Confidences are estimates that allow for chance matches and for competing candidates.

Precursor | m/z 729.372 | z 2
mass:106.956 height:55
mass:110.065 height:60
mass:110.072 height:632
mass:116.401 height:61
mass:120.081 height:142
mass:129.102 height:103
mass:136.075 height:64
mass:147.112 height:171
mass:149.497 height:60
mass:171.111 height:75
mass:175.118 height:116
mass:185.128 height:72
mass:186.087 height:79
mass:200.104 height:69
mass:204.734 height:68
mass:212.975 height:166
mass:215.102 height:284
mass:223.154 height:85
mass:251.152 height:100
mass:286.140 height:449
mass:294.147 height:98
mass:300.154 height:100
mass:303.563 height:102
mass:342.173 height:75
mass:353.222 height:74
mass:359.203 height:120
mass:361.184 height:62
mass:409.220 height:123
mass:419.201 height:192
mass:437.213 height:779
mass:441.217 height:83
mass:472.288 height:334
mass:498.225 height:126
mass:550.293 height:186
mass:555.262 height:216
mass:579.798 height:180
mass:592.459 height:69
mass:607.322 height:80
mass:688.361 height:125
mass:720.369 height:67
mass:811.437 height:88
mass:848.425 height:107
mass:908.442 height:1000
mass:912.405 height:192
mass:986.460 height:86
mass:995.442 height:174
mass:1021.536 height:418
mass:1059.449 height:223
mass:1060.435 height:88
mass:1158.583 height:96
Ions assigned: {"175.118": "y1", "359.203": "y3", "472.288": "y4", "688.361": "y6", "908.442": "y8", "1021.536": "y9", "1158.583": "y10", "579.798": "y10^2", "300.154": "b3", "437.213": "b4", "550.293": "b5", "607.322": "b6", "986.460": "b9", "342.173": "y3-17", "419.201": "b4-18", "171.111": "a2", "409.220": "a4", "720.369": "precursor-18^2", "223.154": "internal HI-28", "251.152": "internal HI", "110.072": "imm. H", "136.075": "imm. Y"}
Match: (fo)-GITHIGYTDLPSR
Conf.: high, 85%
Other possibilities: none of these (very low, 15%)
Modifications: formylation on the N-terminus; Molecular formula: C64H100N18O21; Calculated monoisotopic mass: 1456.7310 Da; Share of listed intensity explained: 59%; Taxon: Bos taurus; Stretches of unproven order: G1-T3, T8-D9, P11-S12

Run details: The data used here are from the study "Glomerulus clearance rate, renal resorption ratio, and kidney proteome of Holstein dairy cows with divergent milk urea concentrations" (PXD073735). This one is from Bos taurus. The digesting enzyme was trypsin. The peptides were measured on Q Exactive HF.